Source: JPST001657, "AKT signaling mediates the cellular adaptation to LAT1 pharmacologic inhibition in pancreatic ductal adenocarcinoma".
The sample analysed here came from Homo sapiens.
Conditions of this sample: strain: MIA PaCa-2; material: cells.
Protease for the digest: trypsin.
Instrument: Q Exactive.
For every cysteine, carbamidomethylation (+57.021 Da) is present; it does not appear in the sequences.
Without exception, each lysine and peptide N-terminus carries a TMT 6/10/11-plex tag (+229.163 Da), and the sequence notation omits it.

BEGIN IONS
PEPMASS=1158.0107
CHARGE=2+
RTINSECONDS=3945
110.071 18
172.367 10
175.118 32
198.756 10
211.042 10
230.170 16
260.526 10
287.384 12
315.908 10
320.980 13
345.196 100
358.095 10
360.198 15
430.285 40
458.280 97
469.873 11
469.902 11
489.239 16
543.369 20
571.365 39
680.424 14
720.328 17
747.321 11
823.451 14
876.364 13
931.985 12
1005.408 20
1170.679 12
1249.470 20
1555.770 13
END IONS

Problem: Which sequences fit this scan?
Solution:
* DLIHDQDEDEEEEEGQR 99%

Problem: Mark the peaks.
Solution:
  110.071 immonium H
  175.118 y1
  230.170 intact tag
  345.196 b1
  360.198 y3
  430.285 a2
  458.280 b2
  489.239 y4
  543.369 a3
  571.365 b3
  720.328 b10++
  747.321 y6
  823.451 b5
  876.364 y7
  1005.408 y8
  1249.470 y10

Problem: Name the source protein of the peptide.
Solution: NSFL1 cofactor p47 (NSFL1C, Q9UNZ2), residues 77 to 93.